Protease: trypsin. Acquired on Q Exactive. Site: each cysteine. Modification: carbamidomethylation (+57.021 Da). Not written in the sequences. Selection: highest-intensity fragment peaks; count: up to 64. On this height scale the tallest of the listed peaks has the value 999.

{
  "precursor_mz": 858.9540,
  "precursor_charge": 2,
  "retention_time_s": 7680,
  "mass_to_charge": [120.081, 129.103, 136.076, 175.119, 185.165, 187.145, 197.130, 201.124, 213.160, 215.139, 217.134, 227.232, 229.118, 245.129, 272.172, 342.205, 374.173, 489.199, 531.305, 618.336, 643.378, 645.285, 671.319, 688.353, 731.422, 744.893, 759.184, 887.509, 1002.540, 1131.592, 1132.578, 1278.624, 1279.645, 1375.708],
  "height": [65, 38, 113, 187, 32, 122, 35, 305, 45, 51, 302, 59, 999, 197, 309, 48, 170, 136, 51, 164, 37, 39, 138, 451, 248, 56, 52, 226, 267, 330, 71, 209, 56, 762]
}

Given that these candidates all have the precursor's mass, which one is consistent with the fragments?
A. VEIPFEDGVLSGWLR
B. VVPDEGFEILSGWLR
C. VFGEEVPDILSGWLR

The answer is VEIPFEDGVLSGWLR, option A. Ion matches (b and y): 12 for A, 4 for B and 4 for C.

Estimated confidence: secure, 99%
Peaks accounted for: 175.119 (y_1), 531.305 (y_4), 618.336 (y_5), 731.422 (y_6), 887.509 (y_8), 1002.540 (y_9), 1131.592 (y_10), 1375.708 (y_12), 688.353 (y_12++), 744.893 (y_13++), 229.118 (b_2), 342.205 (b_3), 201.124 (a_2), 185.165 (int VL-CO), 213.160 (int VL), 217.134 (int PF-CO), 245.129 (int PF), 374.173 (int PFE), 489.199 (int PFED), 645.285 (int PFEDGV), 120.081 (Imm-F)